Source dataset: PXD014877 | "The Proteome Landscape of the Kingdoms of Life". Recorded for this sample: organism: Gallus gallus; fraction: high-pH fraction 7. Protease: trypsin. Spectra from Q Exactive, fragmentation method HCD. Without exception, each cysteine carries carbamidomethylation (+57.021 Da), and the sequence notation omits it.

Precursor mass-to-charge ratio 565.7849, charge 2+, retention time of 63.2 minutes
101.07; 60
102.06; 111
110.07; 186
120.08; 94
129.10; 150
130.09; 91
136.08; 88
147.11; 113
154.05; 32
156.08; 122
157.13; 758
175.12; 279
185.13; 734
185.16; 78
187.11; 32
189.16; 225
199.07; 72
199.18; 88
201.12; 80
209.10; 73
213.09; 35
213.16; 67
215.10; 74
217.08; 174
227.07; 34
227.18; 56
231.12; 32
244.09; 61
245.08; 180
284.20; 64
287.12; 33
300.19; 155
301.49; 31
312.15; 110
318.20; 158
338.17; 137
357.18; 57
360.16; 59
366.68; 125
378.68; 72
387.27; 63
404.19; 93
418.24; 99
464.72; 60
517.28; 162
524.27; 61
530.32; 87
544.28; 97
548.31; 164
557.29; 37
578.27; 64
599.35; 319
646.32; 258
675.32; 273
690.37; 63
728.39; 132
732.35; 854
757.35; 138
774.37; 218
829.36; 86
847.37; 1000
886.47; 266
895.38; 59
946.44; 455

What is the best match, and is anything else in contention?
ALVDGPCSGVR - confident

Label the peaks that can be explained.
mz,ion
157.13,a2
175.12,y1
185.13,b2
185.16,internal LV-CO
187.11,internal VD-CO
213.16,internal LV
215.10,internal VD
284.20,b3
338.17,y6^2
366.68,y7^2
418.24,y4
464.72,y9-H2O^2
578.27,y5
675.32,y6
732.35,y7
829.36,y8-H2O
847.37,y8
946.44,y9

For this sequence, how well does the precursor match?
By calculation the m/z is 565.7848, which means an error of +0.2 ppm.

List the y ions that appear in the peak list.
y1, y4, y5, y6, y7, y8 and y9.

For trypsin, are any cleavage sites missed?
It has none.